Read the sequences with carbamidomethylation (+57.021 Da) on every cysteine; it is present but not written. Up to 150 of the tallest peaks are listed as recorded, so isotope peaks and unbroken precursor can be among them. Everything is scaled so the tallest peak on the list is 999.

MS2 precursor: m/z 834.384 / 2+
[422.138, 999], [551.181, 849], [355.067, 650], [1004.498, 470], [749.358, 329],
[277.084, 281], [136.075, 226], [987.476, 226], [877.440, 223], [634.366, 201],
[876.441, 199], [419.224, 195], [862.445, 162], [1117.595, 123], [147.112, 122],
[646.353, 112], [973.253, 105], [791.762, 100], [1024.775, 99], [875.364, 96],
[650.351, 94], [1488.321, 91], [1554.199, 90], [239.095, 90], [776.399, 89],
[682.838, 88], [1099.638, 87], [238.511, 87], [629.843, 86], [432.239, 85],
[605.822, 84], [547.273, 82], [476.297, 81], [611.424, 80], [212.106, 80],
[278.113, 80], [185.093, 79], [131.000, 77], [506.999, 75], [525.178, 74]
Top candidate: (pyro)-QYM(ox)EIQTEVQANSK
Confidence in the match: confident, 99%
Modified residues: cyclisation to pyroglutamate on the N-terminus and oxidation on M3
Elemental formula: C70H110N18O27S
Monoisotopic mass: 1666.7509 Da
Share of listed intensity explained: 55%
Bonds covered: 7 of 13
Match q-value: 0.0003
Measured neutral mass: 1666.753 Da
Order taken from the database: Q1-M3, T7-E8, V9-Q10, A11-S13
Identified fragments:
b3	422.14
b4	551.18
y9	1004.50
int. M(ox)E	277.08
immonium Y	136.08
y9-NH3	987.48
y8+i	877.44
y8	876.44
y4	419.22
y10	1117.60
y1	147.11
y6	646.35
b7-H2O	875.36

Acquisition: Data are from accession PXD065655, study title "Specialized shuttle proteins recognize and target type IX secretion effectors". The sample analysed here came from Flavobacterium johnsoniae. Experimental condition: strain: CJ1827 (streptomycin-resistant derivative of ATCC 17061); material: cell lysate; medium: Casitone Yeast Extract (CYE); extract: anti-GFP co-immunoprecipitation after DSSO cross-linking. Proteins were subjected to digestion with trypsin. Measurements were performed with Q Exactive Plus as the instrument. Peaks come from MaxQuant's processed lists, in which most multiply charged fragments are given as 1+.